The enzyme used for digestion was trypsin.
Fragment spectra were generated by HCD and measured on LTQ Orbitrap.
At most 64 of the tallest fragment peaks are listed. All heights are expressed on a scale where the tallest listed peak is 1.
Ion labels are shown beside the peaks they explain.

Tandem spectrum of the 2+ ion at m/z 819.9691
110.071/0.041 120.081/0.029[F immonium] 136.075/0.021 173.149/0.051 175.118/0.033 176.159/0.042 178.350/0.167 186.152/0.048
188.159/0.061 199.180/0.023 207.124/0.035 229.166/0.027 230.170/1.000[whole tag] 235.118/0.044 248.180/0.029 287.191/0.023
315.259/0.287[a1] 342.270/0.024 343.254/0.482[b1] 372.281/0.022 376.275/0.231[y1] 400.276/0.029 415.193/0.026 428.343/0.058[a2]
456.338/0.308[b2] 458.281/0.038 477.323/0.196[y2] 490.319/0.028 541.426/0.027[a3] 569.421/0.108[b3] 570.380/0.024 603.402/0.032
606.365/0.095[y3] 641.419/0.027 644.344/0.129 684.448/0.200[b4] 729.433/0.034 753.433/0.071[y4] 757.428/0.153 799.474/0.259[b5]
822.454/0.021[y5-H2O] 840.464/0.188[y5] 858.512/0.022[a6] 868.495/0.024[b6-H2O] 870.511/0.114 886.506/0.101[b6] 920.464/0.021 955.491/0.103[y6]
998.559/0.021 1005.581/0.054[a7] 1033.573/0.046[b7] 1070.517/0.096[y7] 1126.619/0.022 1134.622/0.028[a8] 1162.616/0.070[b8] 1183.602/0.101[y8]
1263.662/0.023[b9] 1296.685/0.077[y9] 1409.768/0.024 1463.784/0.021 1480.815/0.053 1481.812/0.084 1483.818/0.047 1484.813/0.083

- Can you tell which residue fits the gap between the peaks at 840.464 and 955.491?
  The spacing comes out at 115.027. That corresponds to aspartate (D), residue mass 115.027.

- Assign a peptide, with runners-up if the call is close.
  [TMT6plex]-LLLDDSFETK[TMT6plex] (99%)
Another precursor seems to contribute: [TMT6plex]-LDGEIIPHIPANQEVLNK[TMT6plex] (3+), giving b2 458.281, y2 490.319, y3 603.402, b4 644.344, b5 757.428, b6 870.511